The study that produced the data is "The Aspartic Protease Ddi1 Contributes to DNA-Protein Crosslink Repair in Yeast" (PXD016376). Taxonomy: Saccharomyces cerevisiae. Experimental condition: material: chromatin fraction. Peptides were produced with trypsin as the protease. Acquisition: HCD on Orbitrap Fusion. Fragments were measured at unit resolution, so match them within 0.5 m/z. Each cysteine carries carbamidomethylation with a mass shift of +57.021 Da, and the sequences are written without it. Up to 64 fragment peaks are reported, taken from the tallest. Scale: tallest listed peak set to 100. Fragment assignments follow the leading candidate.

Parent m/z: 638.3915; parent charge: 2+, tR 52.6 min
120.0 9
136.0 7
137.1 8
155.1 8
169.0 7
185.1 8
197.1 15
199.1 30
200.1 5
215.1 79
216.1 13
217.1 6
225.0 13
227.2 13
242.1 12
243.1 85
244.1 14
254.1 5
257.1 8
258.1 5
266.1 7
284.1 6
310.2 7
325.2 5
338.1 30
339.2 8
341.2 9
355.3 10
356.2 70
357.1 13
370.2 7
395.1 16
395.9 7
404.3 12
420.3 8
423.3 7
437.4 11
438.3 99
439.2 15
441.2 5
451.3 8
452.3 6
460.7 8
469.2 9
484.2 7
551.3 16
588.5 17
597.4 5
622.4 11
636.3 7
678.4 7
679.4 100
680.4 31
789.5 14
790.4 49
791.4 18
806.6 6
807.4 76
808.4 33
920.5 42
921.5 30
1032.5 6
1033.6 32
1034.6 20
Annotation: 155.1 = y1 | 254.1 = y2 | 341.2 = y3 | 438.3 = y4 | 551.3 = y5 | 622.4 = y6 | 679.4 = y7 | 807.4 = y8 | 404.3 = y8 2+ | 920.5 = y9 | 460.7 = y9 2+ | 1033.6 = y10 | 243.1 = b2 | 356.2 = b3 | 469.2 = b4 | 597.4 = b5 | 137.1 = y1-H2O | 420.3 = y4-H2O | 789.5 = y8-H2O | 790.4 = y8-NH3 | 225.0 = b2-H2O | 338.1 = b3-H2O | 451.3 = b4-H2O | 636.3 = b6-H2O | 215.1 = a2 | 441.2 = a4 | 357.1 = b3 isotope | 439.2 = y4 isotope | 680.4 = y7 isotope | 791.4 = y8-NH3 isotope | 808.4 = y8 isotope | 921.5 = y9 isotope | 1034.6 = y10 isotope
Best hit: EILIQGALPSVK[Label:13C(6)15N(2)] - high
PTMs: a heavy SILAC label on K12 | Molecular formula: C52[13C]6H102N12[15N]2O17 | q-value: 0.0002 | From protein: Acetyl-CoA carboxylase (ACC1, Q00955) | Organism: Saccharomyces cerevisiae | Precursor neutral mass: 1274.768 Da